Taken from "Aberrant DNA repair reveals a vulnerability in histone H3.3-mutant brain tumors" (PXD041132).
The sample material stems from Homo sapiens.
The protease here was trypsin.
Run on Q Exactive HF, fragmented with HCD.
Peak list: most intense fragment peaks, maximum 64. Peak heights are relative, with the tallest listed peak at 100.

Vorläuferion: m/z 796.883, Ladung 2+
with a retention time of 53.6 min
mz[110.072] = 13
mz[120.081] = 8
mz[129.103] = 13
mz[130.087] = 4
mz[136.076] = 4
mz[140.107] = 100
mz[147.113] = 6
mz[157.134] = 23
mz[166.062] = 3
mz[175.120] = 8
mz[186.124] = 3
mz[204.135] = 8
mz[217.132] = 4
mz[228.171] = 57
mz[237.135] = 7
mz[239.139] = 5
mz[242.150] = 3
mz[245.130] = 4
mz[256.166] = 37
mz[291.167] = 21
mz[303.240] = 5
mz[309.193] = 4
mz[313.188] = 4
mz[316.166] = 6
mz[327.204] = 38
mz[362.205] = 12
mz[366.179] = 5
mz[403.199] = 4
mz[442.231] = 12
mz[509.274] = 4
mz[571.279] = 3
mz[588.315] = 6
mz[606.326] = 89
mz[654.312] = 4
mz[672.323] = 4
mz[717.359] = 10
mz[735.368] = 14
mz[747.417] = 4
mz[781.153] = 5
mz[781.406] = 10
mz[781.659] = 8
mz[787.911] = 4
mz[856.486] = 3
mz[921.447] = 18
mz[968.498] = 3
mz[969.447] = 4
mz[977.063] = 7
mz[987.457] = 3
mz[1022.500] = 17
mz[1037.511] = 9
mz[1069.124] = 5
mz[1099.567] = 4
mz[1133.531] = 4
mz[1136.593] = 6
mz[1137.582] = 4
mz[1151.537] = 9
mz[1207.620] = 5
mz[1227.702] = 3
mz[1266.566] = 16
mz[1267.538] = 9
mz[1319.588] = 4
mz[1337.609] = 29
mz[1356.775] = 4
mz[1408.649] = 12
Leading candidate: K[Propionyl]AADETWEPFASGK - 90%
Modifications: propionylation on K1; Elemental formula: C72H105N17O24; Theoretical neutral mass: 1591.7518 Da; Backbone bonds with an ion: 13 of 13; Organism: Bos taurus; Precursor neutral mass: 1591.751 Da; Order taken from the database: none
Explained peaks: imm. F 120.081, y1-H2O 129.103, y1-NH3 130.087, y1 147.113, a1 157.134, y2-H2O 186.124, y2 204.135, a2 228.171, b2-NH3 239.139, PF internal 245.130, b2 256.166, y3 291.167, b3-H2O 309.193, PFA internal 316.166, b3 327.204, y4 362.205, PFAS internal 403.199, b4 442.231, y5 509.274, b5 571.279, y6-H2O 588.315, y6 606.326, b6-H2O 654.312, b6 672.323, y7-H2O 717.359, y7 735.368, y8 921.447, y9 1022.500, y10-H2O 1133.531, y10 1151.537, y11 1266.566, y12-H2O 1319.588, y12 1337.609, y13 1408.649